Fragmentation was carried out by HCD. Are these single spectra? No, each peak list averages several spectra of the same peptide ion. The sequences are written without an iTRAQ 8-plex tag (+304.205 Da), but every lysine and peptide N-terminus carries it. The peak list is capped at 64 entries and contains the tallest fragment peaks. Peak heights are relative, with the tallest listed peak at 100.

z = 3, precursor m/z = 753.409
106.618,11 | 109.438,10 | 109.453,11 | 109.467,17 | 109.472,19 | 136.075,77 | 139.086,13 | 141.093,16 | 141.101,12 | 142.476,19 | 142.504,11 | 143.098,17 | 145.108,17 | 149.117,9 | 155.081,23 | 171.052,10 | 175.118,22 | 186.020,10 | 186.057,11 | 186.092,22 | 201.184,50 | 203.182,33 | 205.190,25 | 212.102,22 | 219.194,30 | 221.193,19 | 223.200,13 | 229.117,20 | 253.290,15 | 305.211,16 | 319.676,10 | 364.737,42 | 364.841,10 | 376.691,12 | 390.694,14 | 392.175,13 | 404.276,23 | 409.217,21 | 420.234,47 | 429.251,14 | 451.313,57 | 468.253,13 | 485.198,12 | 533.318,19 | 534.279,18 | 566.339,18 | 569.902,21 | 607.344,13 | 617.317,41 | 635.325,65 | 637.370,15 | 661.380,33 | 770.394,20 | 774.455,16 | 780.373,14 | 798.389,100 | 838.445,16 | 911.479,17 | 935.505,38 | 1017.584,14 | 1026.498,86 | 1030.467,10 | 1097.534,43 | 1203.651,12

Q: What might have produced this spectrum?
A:
1) DGGTYIDAILPGGSADK - 99%

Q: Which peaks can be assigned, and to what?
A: 798.39 -> b5 | 1026.50 -> b7 | 136.08 -> Y immonium | 635.33 -> b4 | 451.31 -> y1 | 420.23 -> b1 | 1097.53 -> b8 | 617.32 -> b4-H2O | 935.51 -> y7 | 155.08 -> int PG | 212.10 -> int PGG | 770.39 -> a5 | 229.12 -> int ID | 534.28 -> b3 | 566.34 -> y2 | 911.48 -> b6 | 838.45 -> y6 | 305.21 -> cleaved tag | 637.37 -> y3 | 780.37 -> b5-H2O | 468.25 -> y7 2+ | 392.18 -> int YID | 485.20 -> int PGGSAD